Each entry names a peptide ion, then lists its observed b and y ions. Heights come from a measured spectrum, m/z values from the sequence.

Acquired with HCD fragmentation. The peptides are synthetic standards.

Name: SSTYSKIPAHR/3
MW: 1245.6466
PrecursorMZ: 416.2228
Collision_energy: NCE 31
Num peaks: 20
175.07 10 b2
175.12 15 y1
240.64 27 y4++
276.12 1 b3
297.18 2 y5++
312.18 7 y2
361.23 3 y6++
383.21 13 y3
404.74 9 y7++
439.18 2 b4
480.27 100 y4
486.27 11 y8++
526.21 1 b5
536.80 12 y9++
580.31 7 y10++
593.35 17 y5
654.31 2 b6
721.45 5 y6
767.39 2 b7
808.48 10 y7

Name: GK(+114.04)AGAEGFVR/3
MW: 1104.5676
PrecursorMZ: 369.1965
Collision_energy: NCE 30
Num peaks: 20
175.12 37 y1
211.13 8 y3++
214.62 1 b4++
239.64 1 y4++
250.13 2 b5++
274.19 41 y2
300.17 8 b2
304.16 2 y5++
368.19 1 y7++
371.20 10 b3
421.26 20 y3
428.23 7 b4
478.28 100 y4
499.26 14 b5
607.32 30 y5
628.30 1 b6
678.36 7 y6
685.33 1 b7
735.38 7 y7
806.42 6 y8

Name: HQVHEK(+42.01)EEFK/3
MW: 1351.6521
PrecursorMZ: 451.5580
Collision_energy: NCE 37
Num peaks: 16
147.11 69 y1
251.63 18 b4++
266.12 54 b2
294.18 41 y2
316.15 7 b5++
365.19 53 b3
401.20 100 b6++
465.73 73 b7++
494.74 15 y7++
502.25 31 b4
530.25 26 b8++
552.27 12 y4
631.29 33 b5
722.37 14 y5
801.40 13 b6
930.44 14 b7

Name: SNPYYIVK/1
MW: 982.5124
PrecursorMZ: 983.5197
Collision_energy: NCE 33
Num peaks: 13
147.11 16 y1
202.08 55 b2
246.18 28 y2
299.14 55 b3
359.27 36 y3
462.20 100 b4
522.33 51 y4
625.26 91 b5
685.39 4 y5
738.35 30 b6
782.44 73 y6
837.41 5 b7
896.49 5 y7

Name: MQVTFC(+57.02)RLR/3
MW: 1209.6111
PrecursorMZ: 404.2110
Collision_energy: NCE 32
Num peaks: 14
175.12 39 y1
222.66 1 y3++
260.11 12 b2
288.20 7 y2
302.67 4 y4++
359.17 3 b3
376.21 11 y5++
426.73 48 y6++
444.30 2 y3
476.26 100 y7++
540.29 59 y8++
604.33 3 y4
751.40 4 y5
852.45 4 y6

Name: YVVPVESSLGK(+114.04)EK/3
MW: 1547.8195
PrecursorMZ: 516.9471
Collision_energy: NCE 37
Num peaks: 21
147.11 12 y1
259.65 2 y3++
263.14 77 b2
276.16 15 y2
344.70 4 y5++
362.21 19 b3
388.22 1 y6++
459.26 11 b4
518.29 28 y3
558.33 9 b5
575.31 100 y4
594.32 18 y10++
643.85 3 y11++
687.37 4 b6
688.40 32 y5
774.40 2 b7
775.43 21 y6
862.46 38 y7
991.51 40 y8
1090.57 15 y9
1187.63 4 y10

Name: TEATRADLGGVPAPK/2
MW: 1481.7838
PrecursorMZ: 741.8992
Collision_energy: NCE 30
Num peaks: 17
147.11 9 y1
231.10 4 b2
244.17 100 y2
315.20 5 y3
412.26 50 y4
486.74 3 b10++
536.28 2 b11++
568.35 1 y6
584.80 1 b12++
626.85 9 y13++
738.45 10 y8
745.35 15 b7
858.43 3 b8
924.51 1 y10
972.47 13 b10
1071.54 66 b11
1239.63 54 b13

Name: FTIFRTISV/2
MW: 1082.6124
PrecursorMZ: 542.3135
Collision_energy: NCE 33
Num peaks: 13
118.09 11 y1
205.12 28 y2
249.12 25 b2
383.72 1 b6++
418.26 1 y7++
575.35 12 y5
665.38 5 b5
722.42 71 y6
766.42 13 b6
835.50 100 y7
879.51 13 b7
936.55 38 y8
966.54 7 b8

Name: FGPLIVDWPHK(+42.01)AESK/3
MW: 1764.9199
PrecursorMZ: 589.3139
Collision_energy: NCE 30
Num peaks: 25
147.11 7 y1
205.10 18 b2
234.14 35 y2
302.15 15 b3
363.19 2 y3
371.20 17 y6++
415.23 9 b4
419.72 25 y7++
434.22 7 y4
512.76 39 y8++
528.32 5 b5
570.28 29 y9++
604.33 14 y5
619.81 75 y10++
676.35 100 y11++
732.90 31 y12++
741.39 15 y6
781.42 22 y13++
809.93 20 y14++
810.41 20 b14++
838.44 81 y7
1024.52 16 y8
1139.55 28 y9
1238.62 20 y10
1351.70 2 y11